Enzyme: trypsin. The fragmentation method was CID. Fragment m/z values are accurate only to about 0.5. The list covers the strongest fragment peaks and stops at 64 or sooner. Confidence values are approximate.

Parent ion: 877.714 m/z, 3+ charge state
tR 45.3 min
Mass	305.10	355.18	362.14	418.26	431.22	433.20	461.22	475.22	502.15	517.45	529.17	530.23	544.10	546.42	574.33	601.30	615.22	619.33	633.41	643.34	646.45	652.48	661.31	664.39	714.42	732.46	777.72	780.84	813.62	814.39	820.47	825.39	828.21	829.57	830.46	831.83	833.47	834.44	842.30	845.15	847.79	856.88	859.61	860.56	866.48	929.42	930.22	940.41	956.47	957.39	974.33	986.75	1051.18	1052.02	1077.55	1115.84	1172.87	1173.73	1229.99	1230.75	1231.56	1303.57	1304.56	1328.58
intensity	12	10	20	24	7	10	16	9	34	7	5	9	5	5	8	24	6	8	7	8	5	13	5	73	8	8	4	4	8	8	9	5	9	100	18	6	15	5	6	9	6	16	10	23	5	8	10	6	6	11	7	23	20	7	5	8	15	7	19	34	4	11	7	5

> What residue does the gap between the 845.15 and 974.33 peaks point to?
Delta = 129.18; match: glutamate (E) (residue mass 129.04).

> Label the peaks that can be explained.
| m/z | ion |
|---|---|
| 833.47 | y7 |
| 1077.55 | y9 |
| 1303.57 | y11 |
| 652.48 | y11 2+ |
| 780.84 | y13 2+ |
| 829.57 | y14 2+ |
| 929.42 | y16 2+ |
| 986.75 | y17 2+ |
| 1051.18 | y18 2+ |
| 1172.87 | y20 2+ |
| 1229.99 | y21 2+ |
| 845.15 | b8 |
| 974.33 | b9 |
| 1328.58 | b12 |
| 664.39 | b12 2+ |
| 777.72 | b14 2+ |
| 842.30 | b15 2+ |
| 828.21 | b8-NH3 |
| 956.47 | b9-H2O |
| 957.39 | b9-NH3 |
| 643.34 | y11-H2O 2+ or b6-NH3 |
| 820.47 | y21 3+ or y14-H2O 2+ |
| 834.44 | y7 isotope |
| 1304.56 | y11 isotope |

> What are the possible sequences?
TADNEENAEPKEPEEDPMETLDK
Reliability: near certain, 99%
Alternatives: -